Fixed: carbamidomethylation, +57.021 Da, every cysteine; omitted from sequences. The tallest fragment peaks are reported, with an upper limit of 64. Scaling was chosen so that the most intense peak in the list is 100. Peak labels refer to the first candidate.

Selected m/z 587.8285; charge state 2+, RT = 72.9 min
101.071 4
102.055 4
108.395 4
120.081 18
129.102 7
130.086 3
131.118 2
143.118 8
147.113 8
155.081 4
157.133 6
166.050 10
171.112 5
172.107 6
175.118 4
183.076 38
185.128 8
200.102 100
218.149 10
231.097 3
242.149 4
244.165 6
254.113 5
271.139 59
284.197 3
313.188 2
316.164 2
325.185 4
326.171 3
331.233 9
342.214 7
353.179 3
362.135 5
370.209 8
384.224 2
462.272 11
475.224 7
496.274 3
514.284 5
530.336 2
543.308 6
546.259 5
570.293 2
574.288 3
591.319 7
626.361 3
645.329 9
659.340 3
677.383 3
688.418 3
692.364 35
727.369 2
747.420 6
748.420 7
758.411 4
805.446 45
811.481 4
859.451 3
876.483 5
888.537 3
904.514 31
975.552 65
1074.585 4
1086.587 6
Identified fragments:
y(1) +K	147.113
y(2) +A	218.149
y(3) +L	331.233
y(4) +M	462.272
y(5) +E	591.319
y(6) +T	692.364
y(7) +I	805.446
y(8) +V	904.514
y(9) +A	975.552
b(2) +AQ	200.102
b(3) +A	271.139
b(4) +V	370.209
y(1)-H2O	129.102
y(1)-NH3	130.086
y(5)-NH3	574.288
y(10)-NH3	1086.587
y(10)-H2O(2+)	543.308
b(2)-NH3	183.076
b(3)-NH3	254.113
b(4)-NH3	353.179
a(2)	172.107
a(4)	342.214
int(AV-CO)	143.118
int(LA-CO)	157.133
int(AV)	171.112
int(LA)	185.128
int(TE)	231.097
int(AVI)	284.197
int(TEM)	362.135
int(ITEM)	475.224
immonium Q	101.071
immonium E	102.055
Candidate peptides:
1. AQAVITEMLAK (0.99)
Mods: none | Calculated monoisotopic mass: 1173.6427 Da | Mass error: -0.3 ppm | Intensity explained: 79% | Cleavages seen: 9 of 10 | Precursor neutral mass: 1173.642 Da

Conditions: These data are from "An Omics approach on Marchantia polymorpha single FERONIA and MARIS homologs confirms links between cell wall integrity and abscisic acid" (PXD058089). Sample origin: Marchantia polymorpha. Protein cleavage by trypsin. MS2 spectra: HCD, acquired on Q Exactive Plus.